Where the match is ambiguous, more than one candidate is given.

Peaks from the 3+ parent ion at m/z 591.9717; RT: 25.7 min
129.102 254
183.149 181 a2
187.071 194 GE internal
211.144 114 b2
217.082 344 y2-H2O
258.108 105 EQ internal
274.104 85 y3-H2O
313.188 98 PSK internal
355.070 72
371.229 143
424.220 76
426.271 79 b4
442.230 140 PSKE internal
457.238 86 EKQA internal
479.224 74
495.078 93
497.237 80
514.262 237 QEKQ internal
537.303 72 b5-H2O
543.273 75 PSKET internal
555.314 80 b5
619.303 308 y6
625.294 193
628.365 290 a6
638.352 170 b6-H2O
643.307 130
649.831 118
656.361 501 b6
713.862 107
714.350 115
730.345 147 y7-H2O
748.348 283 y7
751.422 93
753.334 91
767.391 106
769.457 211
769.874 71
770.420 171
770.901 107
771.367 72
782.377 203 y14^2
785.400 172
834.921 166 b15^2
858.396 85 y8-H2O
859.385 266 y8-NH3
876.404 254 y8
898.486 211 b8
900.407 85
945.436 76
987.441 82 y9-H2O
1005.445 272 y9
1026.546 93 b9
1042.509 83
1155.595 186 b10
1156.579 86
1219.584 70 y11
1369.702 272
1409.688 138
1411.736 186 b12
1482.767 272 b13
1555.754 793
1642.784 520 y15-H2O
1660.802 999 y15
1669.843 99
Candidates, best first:
1. LPSKETIEQEKQAGES, 0.99
Chemical formula: C74H124N20O30; Monoisotopic mass: 1772.8792 Da; Mass error: +7.9 ppm; Bonds covered: 12 of 15; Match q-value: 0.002; Source protein: Thymosin beta-4 (TMSB4X, P62328); Species: Homo sapiens; Neutral mass: 1772.893 Da; Order not shown by the fragments: S3-K4, K11-Q12, G14-E15

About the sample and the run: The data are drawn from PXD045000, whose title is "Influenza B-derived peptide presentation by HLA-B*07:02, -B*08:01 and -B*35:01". Taxonomy: Homo sapiens. The sample: strain: C1R.B*35:01; material: B-lymphoblastoid cells; genotype: transfected with HLA-B*35:01; treatment: uninfected; extract: HLA class I peptides immunopurified with W6/32 antibody; fraction: pool 8. No protease step here; the peptides were measured undigested. The measurements were made on Q Exactive.